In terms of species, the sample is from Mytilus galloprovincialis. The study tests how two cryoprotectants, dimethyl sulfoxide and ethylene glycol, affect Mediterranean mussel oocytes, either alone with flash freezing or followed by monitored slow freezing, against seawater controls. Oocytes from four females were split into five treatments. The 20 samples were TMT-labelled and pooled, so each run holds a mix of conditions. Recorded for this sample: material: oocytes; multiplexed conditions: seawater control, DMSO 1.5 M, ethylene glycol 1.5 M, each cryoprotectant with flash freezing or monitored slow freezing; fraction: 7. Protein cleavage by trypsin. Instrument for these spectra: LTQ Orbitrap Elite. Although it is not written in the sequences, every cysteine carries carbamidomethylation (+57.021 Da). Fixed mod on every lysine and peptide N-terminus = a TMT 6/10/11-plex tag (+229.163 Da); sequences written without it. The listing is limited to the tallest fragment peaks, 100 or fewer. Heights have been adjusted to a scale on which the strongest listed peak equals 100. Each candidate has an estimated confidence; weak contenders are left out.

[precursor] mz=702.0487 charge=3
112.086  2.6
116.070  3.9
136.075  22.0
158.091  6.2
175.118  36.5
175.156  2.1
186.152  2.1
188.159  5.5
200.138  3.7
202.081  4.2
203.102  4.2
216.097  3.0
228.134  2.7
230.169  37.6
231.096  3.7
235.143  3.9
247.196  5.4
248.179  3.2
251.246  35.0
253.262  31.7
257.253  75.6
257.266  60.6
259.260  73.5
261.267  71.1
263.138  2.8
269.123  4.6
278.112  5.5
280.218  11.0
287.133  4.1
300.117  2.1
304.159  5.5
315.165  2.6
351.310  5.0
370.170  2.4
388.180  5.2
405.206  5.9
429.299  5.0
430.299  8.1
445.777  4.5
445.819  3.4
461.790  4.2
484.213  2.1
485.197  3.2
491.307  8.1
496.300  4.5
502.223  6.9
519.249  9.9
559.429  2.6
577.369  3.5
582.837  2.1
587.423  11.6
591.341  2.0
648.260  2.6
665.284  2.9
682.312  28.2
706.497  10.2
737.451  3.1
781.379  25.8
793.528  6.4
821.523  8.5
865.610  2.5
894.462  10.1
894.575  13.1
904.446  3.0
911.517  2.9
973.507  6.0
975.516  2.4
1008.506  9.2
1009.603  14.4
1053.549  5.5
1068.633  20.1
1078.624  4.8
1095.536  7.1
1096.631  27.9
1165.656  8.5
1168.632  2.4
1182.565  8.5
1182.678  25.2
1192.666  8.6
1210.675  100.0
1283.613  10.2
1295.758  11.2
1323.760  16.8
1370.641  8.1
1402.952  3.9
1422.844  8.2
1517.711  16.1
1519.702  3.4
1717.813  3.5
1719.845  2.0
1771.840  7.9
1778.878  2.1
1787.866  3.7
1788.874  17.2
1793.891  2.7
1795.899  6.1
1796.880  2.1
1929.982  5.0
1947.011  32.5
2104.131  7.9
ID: KFSTSSNIVYNTER
Match probability: 99%
Alternative assignments: none
Modified residues: only the fixed ones | Calculated mass: 2103.1366 Da | Matched intensity: 47% | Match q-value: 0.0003 | Stretches of unproven order: none
Fragment annotation: 175.118: y1; 304.159: y2; 405.206: y3; 519.249: y4; 682.312: y5; 781.379: y6; 894.462: y7; 1008.506: y8; 1095.536: y9; 1182.565: y10; 1283.613: y11; 1370.641: y12; 1517.711: y13; 587.423: b1; 821.523: b3; 461.790: b4 2+; 1009.603: b5; 1096.631: b6; 1210.675: b7; 1323.760: b8; 158.091: y1-NH3; 287.133: y2-NH3; 388.180: y3-NH3; 502.223: y4-NH3; 665.284: y5-NH3; 496.300: b5-H2O 2+; 1078.624: b6-H2O; 1192.666: b7-H2O; 559.429: a1; 706.497: a2; 793.528: a3; 1068.633: a6; 1182.678: a7; 1295.758: a8; 2104.131: p; 315.165: internal-SNI; 112.086: immonium R-NH3; 136.075: immonium Y; 230.169: tag ion